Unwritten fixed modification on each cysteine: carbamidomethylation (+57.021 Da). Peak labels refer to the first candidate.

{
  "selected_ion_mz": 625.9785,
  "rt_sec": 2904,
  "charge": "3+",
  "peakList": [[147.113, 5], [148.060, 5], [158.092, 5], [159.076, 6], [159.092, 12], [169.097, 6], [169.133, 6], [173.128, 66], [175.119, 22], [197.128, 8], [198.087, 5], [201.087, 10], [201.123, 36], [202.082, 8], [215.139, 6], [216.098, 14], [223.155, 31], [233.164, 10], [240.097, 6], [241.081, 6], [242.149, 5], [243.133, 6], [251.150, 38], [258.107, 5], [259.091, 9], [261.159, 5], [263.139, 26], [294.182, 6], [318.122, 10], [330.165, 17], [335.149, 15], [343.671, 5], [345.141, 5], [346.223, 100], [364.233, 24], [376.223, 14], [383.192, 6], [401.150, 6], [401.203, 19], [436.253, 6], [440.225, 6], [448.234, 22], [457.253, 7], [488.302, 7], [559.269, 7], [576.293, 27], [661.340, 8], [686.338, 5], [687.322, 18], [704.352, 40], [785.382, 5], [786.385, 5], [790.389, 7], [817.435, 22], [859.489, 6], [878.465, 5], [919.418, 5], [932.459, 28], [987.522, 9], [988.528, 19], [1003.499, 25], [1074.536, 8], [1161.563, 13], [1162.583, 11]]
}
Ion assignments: y1-NH3 158.092; internal-SA 159.076; a2 173.128; y1 175.119; internal-SQ-H2O 198.087; internal-EA 201.087; b2 201.123; internal-LE-CO 215.139; internal-SQ 216.098; internal-IQ 242.149; internal-LE 243.133; internal-AAD 258.107; y2-NH3 318.122; b3 330.165; y2 335.149; internal-SAAD 345.141; b4-H2O 383.192; b4 401.203; y3 448.234; y4-NH3 559.269; y4 576.293; y5-NH3 687.322; y5 704.352; y6 817.435; y7 932.459; y8 1003.499; y9 1074.536; y10 1161.563
ID: SLEAVSQSAADIQQICR (secure)
Chemical formula: C76H130N24O29S
Mass error: -1.0 ppm
Bonds covered: 13 of 16
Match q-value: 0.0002
From protein: Large ribosomal subunit protein uL6 alpha-beta domain-containing protein (MMYC01_203019, A0A175W821)
Measured neutral mass: 1874.914 Da
Specificity: one end was not made by the enzyme
Order not shown by the fragments: S1-L2, V5-Q7

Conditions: Taxonomy: Madurella mycetomatis. The proteins were cleaved with trypsin. Fragmentation by HCD; spectra measured on Q Exactive.